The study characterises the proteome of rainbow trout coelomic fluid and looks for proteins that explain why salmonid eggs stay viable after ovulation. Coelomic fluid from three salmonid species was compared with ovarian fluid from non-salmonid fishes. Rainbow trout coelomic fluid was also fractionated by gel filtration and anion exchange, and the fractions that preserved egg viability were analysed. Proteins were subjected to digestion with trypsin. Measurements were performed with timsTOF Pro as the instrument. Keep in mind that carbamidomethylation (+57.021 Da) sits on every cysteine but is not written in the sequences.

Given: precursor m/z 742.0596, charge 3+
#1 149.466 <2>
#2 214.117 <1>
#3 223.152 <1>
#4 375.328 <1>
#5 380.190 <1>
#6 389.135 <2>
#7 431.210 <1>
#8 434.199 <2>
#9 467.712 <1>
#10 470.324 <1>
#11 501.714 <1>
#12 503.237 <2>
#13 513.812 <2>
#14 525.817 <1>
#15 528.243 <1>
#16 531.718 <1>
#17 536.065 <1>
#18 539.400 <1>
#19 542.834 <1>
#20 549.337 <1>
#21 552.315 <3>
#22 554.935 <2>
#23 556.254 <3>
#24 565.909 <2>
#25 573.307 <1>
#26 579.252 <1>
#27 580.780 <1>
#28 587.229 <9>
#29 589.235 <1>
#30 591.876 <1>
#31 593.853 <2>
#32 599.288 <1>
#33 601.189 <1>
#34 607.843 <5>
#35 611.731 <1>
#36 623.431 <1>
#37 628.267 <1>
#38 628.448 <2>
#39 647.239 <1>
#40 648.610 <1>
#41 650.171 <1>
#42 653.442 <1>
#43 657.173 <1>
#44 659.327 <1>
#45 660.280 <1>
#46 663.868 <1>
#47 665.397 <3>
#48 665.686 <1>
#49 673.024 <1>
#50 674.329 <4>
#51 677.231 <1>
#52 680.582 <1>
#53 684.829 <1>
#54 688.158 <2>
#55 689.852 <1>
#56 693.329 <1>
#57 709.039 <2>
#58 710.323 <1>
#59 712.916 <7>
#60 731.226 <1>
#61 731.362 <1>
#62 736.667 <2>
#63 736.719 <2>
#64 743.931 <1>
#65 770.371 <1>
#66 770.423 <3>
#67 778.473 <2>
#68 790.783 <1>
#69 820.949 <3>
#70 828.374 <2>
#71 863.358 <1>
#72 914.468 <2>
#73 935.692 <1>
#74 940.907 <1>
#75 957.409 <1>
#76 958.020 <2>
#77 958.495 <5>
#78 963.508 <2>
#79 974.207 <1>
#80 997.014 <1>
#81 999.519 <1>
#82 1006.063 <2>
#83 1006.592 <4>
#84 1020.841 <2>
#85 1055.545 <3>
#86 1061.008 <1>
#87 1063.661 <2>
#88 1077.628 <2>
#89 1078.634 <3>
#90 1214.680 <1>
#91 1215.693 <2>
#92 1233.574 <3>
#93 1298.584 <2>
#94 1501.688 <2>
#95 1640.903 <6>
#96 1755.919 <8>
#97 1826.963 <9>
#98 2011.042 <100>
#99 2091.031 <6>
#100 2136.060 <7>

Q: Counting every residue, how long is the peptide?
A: It contains 20 residues.

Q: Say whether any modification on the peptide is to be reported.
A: No reportable modification.

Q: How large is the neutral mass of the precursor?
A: (m/z − 1.00728) × 3 = 2223.157 Da.

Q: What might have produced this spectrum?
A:
1. VNPSADTDPLHADLLLYITR [99%]

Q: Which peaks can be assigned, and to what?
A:
b2 214.117
b4-H2O 380.190
y4 552.315
internal PSADTD 587.229
y10++ 607.843
y5 665.397
y12++ 712.916
y13++ 770.423
y6 778.473
y14++ 820.949
y18-H2O++ 997.014
y8 1006.592
y9 1077.628
y9 M+1 1078.634
y10 1214.680
y10 M+1 1215.693
y14 1640.903
y15 1755.919
y16 1826.963
y18 2011.042

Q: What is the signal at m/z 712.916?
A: The peak at m/z 712.916 is y12++: the last 12 residues (PLHADLLLYITR), charge 2+.